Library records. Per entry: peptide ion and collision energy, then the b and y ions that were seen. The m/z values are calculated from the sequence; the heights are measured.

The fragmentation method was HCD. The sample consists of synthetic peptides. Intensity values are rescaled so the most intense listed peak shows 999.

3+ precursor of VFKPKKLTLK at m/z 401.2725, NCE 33
827.571: 999 [y7]
414.289: 360 [y7^2]
147.113: 300 [y1]
602.424: 240 [y5]
478.337: 200 [y8^2]
474.329: 190 [y4]
361.245: 140 [y3]
730.519: 130 [y6]
551.871: 110 [y9^2]
260.197: 100 [y2]
247.144: 30 [b2]
365.763: 20 [y6^2]

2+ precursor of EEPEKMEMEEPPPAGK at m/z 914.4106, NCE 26
785.368: 999 [y14^2]
566.330: 749 [y6]
1262.492: 240 [b10]
1004.406: 180 [b8]
469.277: 140 [y5]
1215.538: 140 [y11]
372.224: 110 [y4]
1084.498: 110 [y10]
955.455: 100 [y9]
672.320: 80 [y12^2]
204.134: 70 [y2]
695.372: 70 [y7]
849.889: 60 [y15^2]
259.092: 30 [b2]
744.323: 30 [b6]
824.415: 30 [y8]
1343.633: 20 [y12]
1359.544: 20 [b11]

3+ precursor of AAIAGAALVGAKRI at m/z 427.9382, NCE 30
513.825: 999 [y11^2]
544.357: 729 [y5]
643.425: 659 [y6]
478.306: 579 [y10^2]
756.509: 270 [y7]
570.367: 230 [y12^2]
143.081: 220 [b2]
384.224: 210 [b5]
256.166: 200 [b3]
414.277: 180 [y8^2]
827.546: 130 [y8]
378.758: 120 [y7^2]
955.605: 120 [y10]
322.216: 100 [y6^2]
449.795: 90 [y9^2]
132.102: 60 [y1]
487.335: 60 [y4]
1026.642: 50 [y11]
416.298: 40 [y3]
898.583: 40 [y9]
288.203: 30 [y2]
327.203: 30 [b4]
605.885: 30 [y13^2]

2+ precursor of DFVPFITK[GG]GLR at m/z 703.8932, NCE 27
523.311: 999 [y8^2]
1045.615: 689 [y8]
263.103: 370 [b2]
572.846: 100 [y9^2]
362.171: 90 [b3]
688.410: 80 [y5]
801.494: 70 [y6]
948.562: 60 [y7]
1144.684: 30 [y9]
345.224: 20 [y3]
175.119: 10 [y1]
587.362: 10 [y4]

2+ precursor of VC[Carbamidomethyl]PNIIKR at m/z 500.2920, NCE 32
740.478: 999 [y6]
370.742: 280 [y6^2]
260.106: 200 [b2]
450.758: 170 [y7^2]
175.119: 70 [y1]
643.425: 50 [y5]
416.298: 40 [y3]
529.382: 30 [y4]
303.214: 20 [y2]
900.508: 20 [y7]
322.216: 10 [y5^2]

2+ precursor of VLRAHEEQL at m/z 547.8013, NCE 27
482.254: 999 [b8^2]
835.442: 370 [b7]
418.225: 350 [b7^2]
577.357: 270 [b5]
706.399: 210 [b6]
260.160: 110 [y2]
353.703: 110 [b6^2]
369.261: 60 [b3]
882.443: 60 [y7]
289.182: 30 [b5^2]
389.203: 30 [y3]
440.298: 30 [b4]
498.267: 30 [y8^2]
655.305: 30 [y5]
726.342: 30 [y6]
963.501: 30 [b8]
132.102: 20 [y1]
213.160: 20 [b2]
518.246: 20 [y4]
995.527: 20 [y8]